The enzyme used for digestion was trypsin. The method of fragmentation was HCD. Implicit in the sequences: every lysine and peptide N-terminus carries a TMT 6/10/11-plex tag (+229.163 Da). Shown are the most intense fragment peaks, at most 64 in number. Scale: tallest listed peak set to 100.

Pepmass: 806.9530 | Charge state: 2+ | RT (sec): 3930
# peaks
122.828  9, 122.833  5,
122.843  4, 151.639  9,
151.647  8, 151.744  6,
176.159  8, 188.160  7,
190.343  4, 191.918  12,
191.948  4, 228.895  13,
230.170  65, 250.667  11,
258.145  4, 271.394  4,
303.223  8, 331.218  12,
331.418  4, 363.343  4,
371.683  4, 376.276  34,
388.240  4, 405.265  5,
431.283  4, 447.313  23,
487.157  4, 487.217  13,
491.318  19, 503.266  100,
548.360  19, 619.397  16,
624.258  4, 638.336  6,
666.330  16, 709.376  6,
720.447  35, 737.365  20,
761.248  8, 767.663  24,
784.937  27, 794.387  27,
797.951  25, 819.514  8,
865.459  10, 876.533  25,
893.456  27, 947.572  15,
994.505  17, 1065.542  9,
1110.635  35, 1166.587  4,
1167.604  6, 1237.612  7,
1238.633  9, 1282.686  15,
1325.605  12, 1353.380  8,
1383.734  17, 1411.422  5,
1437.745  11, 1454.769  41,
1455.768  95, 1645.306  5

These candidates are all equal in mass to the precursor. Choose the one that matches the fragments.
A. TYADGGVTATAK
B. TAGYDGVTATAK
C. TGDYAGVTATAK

C, sequence TGDYAGVTATAK.

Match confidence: 99%
Peak labels: 376.276: y_1 | 447.313: y_2 | 548.360: y_3 | 619.397: y_4 | 720.447: y_5 | 819.514: y_6 | 876.533: y_7 | 947.572: y_8 | 1110.635: y_9 | 1282.686: y_11 | 331.218: b_1 | 388.240: b_2 | 503.266: b_3 | 666.330: b_4 | 737.365: b_5 | 794.387: b_6 | 893.456: b_7 | 994.505: b_8 | 1065.542: b_9 | 1166.587: b_10 | 303.223: a_1 | 638.336: a_4 | 709.376: a_5 | 865.459: a_7 | 797.951: parent-18^2 | 258.145: GVT internal | 230.170: intact tag